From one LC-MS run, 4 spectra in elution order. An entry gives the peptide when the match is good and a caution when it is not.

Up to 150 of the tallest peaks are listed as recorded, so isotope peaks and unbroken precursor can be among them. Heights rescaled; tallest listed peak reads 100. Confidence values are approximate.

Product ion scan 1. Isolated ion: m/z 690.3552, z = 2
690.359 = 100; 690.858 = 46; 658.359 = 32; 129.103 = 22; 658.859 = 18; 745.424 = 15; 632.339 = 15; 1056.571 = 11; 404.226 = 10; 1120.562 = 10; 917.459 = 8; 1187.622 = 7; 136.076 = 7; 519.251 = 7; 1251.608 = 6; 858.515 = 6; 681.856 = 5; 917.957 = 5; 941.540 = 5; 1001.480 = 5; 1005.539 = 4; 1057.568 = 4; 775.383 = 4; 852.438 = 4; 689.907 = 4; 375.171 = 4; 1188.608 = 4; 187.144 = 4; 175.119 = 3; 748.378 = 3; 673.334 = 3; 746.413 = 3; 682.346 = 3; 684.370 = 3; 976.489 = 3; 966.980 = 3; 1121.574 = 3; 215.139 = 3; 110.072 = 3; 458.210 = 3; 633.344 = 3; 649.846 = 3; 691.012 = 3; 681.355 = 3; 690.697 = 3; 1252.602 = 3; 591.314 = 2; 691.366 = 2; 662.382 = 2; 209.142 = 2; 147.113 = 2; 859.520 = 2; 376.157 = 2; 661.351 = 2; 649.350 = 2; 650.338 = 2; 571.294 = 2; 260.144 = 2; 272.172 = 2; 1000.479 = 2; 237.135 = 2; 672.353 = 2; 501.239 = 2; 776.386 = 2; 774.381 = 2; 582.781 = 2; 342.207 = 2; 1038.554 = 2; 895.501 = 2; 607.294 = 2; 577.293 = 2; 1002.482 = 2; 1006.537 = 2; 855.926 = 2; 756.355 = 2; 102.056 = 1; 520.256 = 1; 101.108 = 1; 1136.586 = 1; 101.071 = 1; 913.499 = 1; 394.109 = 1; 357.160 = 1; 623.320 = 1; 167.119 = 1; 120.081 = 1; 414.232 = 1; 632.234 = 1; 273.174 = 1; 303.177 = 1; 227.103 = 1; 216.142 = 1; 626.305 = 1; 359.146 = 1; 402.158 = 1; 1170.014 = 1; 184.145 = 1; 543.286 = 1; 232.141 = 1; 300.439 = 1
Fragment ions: -
Leading candidate: no peptide assigned

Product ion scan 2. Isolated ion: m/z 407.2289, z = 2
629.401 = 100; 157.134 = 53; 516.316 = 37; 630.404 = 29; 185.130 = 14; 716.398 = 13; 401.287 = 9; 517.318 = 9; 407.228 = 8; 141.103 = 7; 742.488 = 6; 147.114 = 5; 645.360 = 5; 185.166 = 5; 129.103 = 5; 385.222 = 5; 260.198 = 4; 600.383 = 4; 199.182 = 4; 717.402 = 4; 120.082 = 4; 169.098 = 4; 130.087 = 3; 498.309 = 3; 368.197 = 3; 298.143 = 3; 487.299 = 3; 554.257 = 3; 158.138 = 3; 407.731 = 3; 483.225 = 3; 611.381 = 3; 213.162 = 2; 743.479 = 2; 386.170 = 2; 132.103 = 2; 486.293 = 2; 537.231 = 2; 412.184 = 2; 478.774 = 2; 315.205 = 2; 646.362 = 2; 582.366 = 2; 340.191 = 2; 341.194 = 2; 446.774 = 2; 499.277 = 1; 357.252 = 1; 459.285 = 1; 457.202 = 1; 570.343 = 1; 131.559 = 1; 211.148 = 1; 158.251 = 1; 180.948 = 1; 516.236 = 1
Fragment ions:
y1-H2O	129.103
y1-NH3	130.087
a2	141.103
y1	147.114
b2	169.098
y2	260.198
b3	298.143
int. AENA	386.170
precursor++	407.228
precursor++ isotope	407.731
b4	412.184
b5	483.225
y5	516.316
y5 isotope	517.318
b6-NH3	537.231
b6	554.257
y6	645.360
y6 isotope	646.362
y7	716.398
y7 isotope	717.402
Leading candidate: PAENAAIK
ID confidence: very strong
Molecular formula: C35H60N10O12; Termini: one end was not made by the enzyme; Residues whose order the peaks leave open: none

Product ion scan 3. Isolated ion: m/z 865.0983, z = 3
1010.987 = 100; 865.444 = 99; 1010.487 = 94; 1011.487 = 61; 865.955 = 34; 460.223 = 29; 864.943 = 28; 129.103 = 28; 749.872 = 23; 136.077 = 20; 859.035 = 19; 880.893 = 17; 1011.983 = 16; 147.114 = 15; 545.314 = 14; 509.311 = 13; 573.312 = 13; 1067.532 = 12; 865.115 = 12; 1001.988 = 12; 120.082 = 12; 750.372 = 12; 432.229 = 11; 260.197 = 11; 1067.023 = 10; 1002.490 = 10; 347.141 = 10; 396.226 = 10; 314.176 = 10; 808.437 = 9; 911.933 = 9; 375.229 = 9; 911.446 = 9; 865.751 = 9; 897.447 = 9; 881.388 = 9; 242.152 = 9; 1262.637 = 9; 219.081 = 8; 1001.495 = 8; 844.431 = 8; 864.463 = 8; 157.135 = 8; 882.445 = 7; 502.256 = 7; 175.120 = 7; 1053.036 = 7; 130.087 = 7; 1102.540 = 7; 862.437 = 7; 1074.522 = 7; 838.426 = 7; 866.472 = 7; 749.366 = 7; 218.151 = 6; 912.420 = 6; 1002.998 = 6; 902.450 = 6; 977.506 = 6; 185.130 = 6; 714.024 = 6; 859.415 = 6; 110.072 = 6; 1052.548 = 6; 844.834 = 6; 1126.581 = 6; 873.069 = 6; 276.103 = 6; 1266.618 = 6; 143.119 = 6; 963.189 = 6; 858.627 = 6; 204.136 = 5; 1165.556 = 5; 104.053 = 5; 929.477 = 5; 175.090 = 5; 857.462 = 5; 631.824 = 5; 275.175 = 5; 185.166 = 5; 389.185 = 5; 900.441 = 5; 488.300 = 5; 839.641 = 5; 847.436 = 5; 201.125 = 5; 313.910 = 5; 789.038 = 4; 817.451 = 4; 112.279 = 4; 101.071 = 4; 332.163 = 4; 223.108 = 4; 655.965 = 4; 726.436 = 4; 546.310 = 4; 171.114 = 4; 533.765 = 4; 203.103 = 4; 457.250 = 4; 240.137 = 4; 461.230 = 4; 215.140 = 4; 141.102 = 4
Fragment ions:
Imm-Q	101.071
Imm-M	104.053
y1-H2O	129.103
y1-NH3	130.087
a2	143.119
y1	147.114
b2	171.114
b3	242.152
y2	260.197
int. GAM[Oxidation]	276.103
int. M[Oxidation]AI	332.163
int. GAM[Oxidation]A	347.141
y3	375.229
b4	389.185
b5-CH4SO	396.226
a5	432.229
b5	460.223
b5 isotope	461.230
y4	488.300
b6-CH4SO	509.311
a6	545.314
b6	573.312
y16++	911.446
y18-H2O++	1001.495
y18-NH3++	1001.988
y18-NH3++ isotope	1002.490
y18-NH3++ 2nd isotope	1002.998
y8	1010.487
y8 isotope	1011.487
y19++	1067.023
y19++ isotope	1067.532
y20++	1102.540
b14-CH4SO	1262.637
y10	1266.618
Leading candidate: LGAM[Oxidation]AIPTGPGNTEKQMEMMIDLK selected as M+1
ID confidence: very strong
Molecular formula: C109H186N28O36S4; Residues whose order the peaks leave open: L1-G2, P7-T8, G9-E14, K15-Q16, M17-M20

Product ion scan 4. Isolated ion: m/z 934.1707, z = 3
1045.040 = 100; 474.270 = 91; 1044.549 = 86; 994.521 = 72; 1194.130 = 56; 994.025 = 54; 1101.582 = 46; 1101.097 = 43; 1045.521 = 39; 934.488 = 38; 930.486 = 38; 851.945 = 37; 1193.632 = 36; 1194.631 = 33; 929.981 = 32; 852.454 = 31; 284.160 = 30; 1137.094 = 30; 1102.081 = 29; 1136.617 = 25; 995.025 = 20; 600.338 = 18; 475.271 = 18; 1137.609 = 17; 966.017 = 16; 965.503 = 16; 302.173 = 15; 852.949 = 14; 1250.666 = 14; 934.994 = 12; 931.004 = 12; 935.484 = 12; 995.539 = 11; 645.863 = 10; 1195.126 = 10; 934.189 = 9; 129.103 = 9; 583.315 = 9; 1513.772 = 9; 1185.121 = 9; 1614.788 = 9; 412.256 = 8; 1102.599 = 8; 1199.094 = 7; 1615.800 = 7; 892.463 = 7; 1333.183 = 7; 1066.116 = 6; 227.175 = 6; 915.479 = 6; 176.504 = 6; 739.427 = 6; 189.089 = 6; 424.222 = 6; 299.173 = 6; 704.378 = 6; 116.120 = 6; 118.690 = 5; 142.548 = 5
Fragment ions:
b2	189.089
int. LL	227.175
b3-H2O	284.160
int. LNA	299.173
b3	302.173
int. LLNA	412.256
y4	474.270
y4 isotope	475.271
b6-NH3	583.315
b6	600.338
y11++	645.863
y15++	851.945
y15++ isotope	852.454
y15++ 2nd isotope	852.949
y16-H2O++	892.463
y17++	929.981
y17++ isotope	930.486
y18++	965.503
y19++	994.025
y19++ isotope	994.521
y19++ 2nd isotope	995.025
y20++	1044.549
y21++	1101.097
y22++	1136.617
y23-NH3++	1185.121
y23++	1193.632
y23++ isotope	1194.130
y23++ 2nd isotope	1194.631
y23++ 3rd isotope	1195.126
Leading candidate: STLLNALTGAGVPAEDKLFAT[Formyl]LDPTTR
ID confidence: very weak

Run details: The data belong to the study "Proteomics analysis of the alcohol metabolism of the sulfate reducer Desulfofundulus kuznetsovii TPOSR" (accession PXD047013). Source species: Desulfofundulus sp. TPOSR. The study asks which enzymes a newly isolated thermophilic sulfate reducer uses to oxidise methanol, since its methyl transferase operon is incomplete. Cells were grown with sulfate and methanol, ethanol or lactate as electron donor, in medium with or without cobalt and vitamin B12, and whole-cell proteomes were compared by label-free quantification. Recorded for this sample: strain: TPOSR (DSM 110707); genome: GCF_011393055.1; material: cells; treatment: lactate (20 mM) as electron donor; time: mid-exponential phase. Enzyme: trypsin. Setup: Orbitrap Exploris 480, HCD.